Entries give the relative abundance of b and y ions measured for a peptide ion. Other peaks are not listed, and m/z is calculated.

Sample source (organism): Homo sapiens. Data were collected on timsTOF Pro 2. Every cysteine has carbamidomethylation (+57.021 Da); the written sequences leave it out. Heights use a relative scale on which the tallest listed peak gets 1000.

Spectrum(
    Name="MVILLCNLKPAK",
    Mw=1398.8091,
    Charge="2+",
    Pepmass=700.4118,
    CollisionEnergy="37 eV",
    mass=[231.116,315.203,344.200,443.298,457.284,556.382,570.368,670.425,730.399,830.455,844.442,943.539,957.526,1056.623,1169.708],
    i=[96,705,1000,600,478,513,365,191,174,452,217,104,174,200,435],
    ann=["b_2+","y_3+","b_3+","y_4+","b_4+","y_5+","b_5+","y_6+","b_6+","y_7+","b_7+","y_8+","b_8+","y_9+","y_10+"]
)

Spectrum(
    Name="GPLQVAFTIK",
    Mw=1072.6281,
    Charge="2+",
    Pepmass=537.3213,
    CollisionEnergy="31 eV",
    mass=[268.166,361.245,396.224,508.313,579.350,678.419,806.477,919.561],
    i=[636,273,523,1000,1000,909,841,864],
    ann=["b_3+","y_3+","b_4+","y_4+","y_5+","y_6+","y_7+","y_8+"]
)

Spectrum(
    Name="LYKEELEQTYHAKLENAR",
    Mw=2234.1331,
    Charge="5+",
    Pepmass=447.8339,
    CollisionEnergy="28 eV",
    mass=[277.155,360.199,365.714,401.233,469.762,489.242,551.294,602.326,663.335,730.421,786.910,801.458,938.517],
    i=[421,368,421,842,386,667,860,1000,456,790,930,281,228],
    ann=["b_2+","y_3+","y_6++","y_7++","y_8++","y_4+","y_9++","y_5+","b_5+","y_6+","y_13++","y_7+","y_8+"]
)

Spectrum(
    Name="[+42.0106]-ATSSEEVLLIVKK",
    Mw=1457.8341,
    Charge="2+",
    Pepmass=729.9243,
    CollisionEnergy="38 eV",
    mass=[275.208,374.276,389.167,487.360,518.209,600.444,647.252,713.528,746.320,812.597,859.404,941.639,1070.682,1157.714,1244.746],
    i=[384,315,630,164,384,671,274,521,151,315,1000,671,178,726,343],
    ann=["y_2+","y_3+","b_4+","y_4+","b_5+","y_5+","b_6+","y_6+","b_7+","y_7+","b_8+","y_8+","y_9+","y_10+","y_11+"]
)

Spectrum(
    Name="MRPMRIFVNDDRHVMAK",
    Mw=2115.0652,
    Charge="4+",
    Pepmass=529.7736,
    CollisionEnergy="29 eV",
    mass=[288.149,336.675,349.190,371.213,428.727,516.242,516.286,573.307,592.796,630.821,672.343,688.334],
    i=[398,705,261,1000,943,330,307,125,727,591,295,750],
    ann=["b_2+","b_5++","y_3+","y_6++","y_7++","b_4+","b_8++","b_9++","y_10++","b_10++","b_5+","b_11++"]
)

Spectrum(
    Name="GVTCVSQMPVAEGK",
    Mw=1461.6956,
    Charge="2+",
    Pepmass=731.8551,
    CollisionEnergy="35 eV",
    mass=[204.134,258.145,333.177,404.214,418.175,503.282,517.244,600.335,604.276,731.376,732.334,859.434,863.375,946.466,1045.535,1130.533,1205.565,1259.576,1306.613],
    i=[546,570,279,1000,116,140,570,860,628,546,407,477,291,721,128,116,558,267,372],
    ann=["y_2+","b_3+","y_3+","y_4+","b_4+","y_5+","b_5+","y_6+","b_6+","y_7+","b_7+","y_8+","b_8+","y_9+","y_10+","b_11+","y_11+","b_12+","y_12+"]
)

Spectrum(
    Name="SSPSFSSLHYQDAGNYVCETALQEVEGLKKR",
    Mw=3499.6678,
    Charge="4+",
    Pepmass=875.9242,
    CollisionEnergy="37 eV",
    mass=[543.817,547.251,600.359,601.414,635.878,704.312,730.457,750.923,830.938,871.376,880.472,962.004,1047.536,1065.447,1083.055,1086.627,1286.129,1354.658,1371.795],
    i=[843,529,143,143,1000,457,414,414,457,386,857,571,157,543,843,157,300,343,157],
    ann=["y_9++","b_10++","y_10++","y_5+","y_11++","b_13++","y_6+","y_13++","y_14++","b_16++","y_15++","y_16++","y_18++","b_19++","y_19++","y_9+","y_22++","y_23++","y_12+"]
)

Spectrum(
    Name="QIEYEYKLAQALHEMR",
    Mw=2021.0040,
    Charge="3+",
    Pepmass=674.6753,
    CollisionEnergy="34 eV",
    mass=[242.150,306.159,435.202,534.785,572.261,598.832,669.340,680.364,685.345,744.885,756.382,884.441,890.938,955.478,1068.562],
    i=[761,380,493,408,296,1000,986,634,732,141,930,352,324,338,338],
    ann=["b_2+","y_2+","y_3+","y_9++","y_4+","y_10++","b_11++","y_11++","y_5+","y_12++","y_6+","y_7+","y_14++","y_8+","y_9+"]
)

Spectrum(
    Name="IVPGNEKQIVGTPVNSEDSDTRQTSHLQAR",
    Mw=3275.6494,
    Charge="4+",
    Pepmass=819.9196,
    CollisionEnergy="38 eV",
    mass=[213.160,433.740,599.326,700.355,757.869,865.906,866.473,922.928,940.496,1020.988,1071.512,1100.023,1149.557,1399.704],
    i=[918,328,672,443,164,1000,180,328,246,935,606,361,197,328],
    ann=["b_2+","b_8++","y_10++","y_12++","y_13++","y_15++","b_8+","y_16++","y_8+","y_18++","y_19++","y_20++","y_21++","y_12+"]
)

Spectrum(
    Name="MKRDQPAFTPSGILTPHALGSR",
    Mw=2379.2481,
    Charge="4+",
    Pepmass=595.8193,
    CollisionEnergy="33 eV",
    mass=[260.143,319.172,320.680,369.206,378.695,414.213,416.244,432.257,487.747,503.294,531.271,538.271,561.325,586.798,640.353,653.367,659.329,737.405,827.419,838.453,951.537,974.488,1031.549,1075.535,1121.643,1208.675],
    i=[406,438,812,250,875,865,281,333,521,208,854,229,438,552,115,979,417,1000,146,385,656,104,208,104,208,740],
    ann=["b_2+","y_3+","y_6++","y_7++","b_6++","b_7++","b_3+","y_4+","b_8++","y_5+","b_4+","b_9++","y_11++","b_10++","y_6+","y_13++","b_5+","y_7+","b_7+","y_8+","y_9+","b_8+","b_19++","b_9+","y_11+","y_12+"]
)

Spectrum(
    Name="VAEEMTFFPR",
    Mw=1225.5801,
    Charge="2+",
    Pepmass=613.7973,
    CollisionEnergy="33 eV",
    mass=[272.172,300.155,419.240,429.198,566.309,798.397,927.439,1056.482,1127.519],
    i=[712,500,970,455,621,545,182,1000,379],
    ann=["y_2+","b_3+","y_3+","b_4+","y_4+","y_6+","y_7+","y_8+","y_9+"]
)

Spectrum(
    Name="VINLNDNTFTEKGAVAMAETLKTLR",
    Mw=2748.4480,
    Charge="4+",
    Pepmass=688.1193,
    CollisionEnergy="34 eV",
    mass=[288.203,327.203,366.242,440.287,517.346,531.802,567.321,630.430,652.374,680.884,731.477,744.932,859.977,860.520,931.557,933.511,1041.057,1062.598,1098.570,1133.635,1155.592,1212.134,1360.762],
    i=[564,141,1000,615,795,628,308,128,179,487,372,564,756,154,141,269,859,128,539,295,295,321,436],
    ann=["y_2+","b_3+","y_6++","b_4+","y_4+","y_9++","y_10++","y_5+","y_12++","y_13++","y_6+","y_14++","y_16++","y_7+","y_8+","y_17++","y_19++","y_9+","y_20++","y_10+","y_21++","y_22++","y_13+"]
)

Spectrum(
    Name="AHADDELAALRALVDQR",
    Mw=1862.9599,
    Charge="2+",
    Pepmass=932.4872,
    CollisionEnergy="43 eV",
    mass=[303.178,510.194,517.273,639.237,701.394,1354.780,1561.797,1689.855],
    i=[886,1000,628,371,471,457,671,171],
    ann=["y_2+","b_5+","y_4+","b_6+","y_6+","y_12+","b_15+","b_16+"]
)